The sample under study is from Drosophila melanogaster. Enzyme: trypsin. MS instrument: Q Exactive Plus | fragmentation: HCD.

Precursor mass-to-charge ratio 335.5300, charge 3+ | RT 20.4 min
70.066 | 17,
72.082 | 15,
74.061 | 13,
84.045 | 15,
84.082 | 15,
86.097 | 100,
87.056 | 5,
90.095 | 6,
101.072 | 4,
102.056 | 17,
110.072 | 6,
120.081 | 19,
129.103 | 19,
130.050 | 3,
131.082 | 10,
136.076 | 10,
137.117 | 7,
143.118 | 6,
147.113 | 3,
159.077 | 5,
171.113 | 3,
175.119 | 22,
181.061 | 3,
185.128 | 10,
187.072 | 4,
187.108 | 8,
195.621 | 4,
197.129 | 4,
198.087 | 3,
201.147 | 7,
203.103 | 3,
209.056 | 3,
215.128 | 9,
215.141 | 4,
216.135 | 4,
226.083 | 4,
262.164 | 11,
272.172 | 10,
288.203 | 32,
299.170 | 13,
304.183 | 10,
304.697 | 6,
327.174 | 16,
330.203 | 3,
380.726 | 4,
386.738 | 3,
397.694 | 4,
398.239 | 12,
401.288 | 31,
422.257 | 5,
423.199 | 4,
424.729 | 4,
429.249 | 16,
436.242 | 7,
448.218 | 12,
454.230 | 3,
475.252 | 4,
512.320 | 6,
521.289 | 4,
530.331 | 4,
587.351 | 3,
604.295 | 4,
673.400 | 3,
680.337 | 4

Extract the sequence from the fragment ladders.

Since the precursor at m/z 335.5300 has charge 3+, its neutral mass is 1003.568 Da.

From a start of water plus a proton (19.018), the y ions read from the C-terminal end:
y1 175.119: +156.101 = R
y2 288.203: +113.084 = L/I
y3 401.288: +113.085 = L/I
y4 530.331: +129.043 = E
y5 587.351: +57.020 = G
Remainder from the last y ion to MH+: 417.22 = residues not identified by this step

b series (read from the N-terminus; start 1.007, a proton):
b2 216.135: +215.128 = possibly K + S (order not shown)
b 475.252: +259.117 = possibly K + M, or M + Q (order not shown)
b 604.295: +129.043 = E
How far from the last b ion to MH+ minus water? 382.27 = residues not identified by this step

Joining the ladders at b 216.135 and y 587.351: 202.10 = possibly A + M, or T + T (order not shown)

Partial sequence: [gap 215.128][gap 202.10]GELLR. Leu and Ile weigh the same, so both are written L.

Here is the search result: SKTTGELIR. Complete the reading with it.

SK accounts for the 215.128 gap (calc. 215.127).
TT accounts for the 202.10 gap (calc. 202.095).
The peptide's calculated mass is 1003.566 Da.

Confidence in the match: 99%
Interpreted peaks:
L/I immonium	86.097
y2	288.203
y3	401.288
y1	175.119
E immonium	102.056
K-NH3 immonium	84.082
E-H2O immonium	84.045
b3-H2O	299.170
T immonium	74.061
y3++	201.147
y4-H2O	512.320
b5	475.252
b6	604.295
b2	216.135
y4	530.331
y5	587.351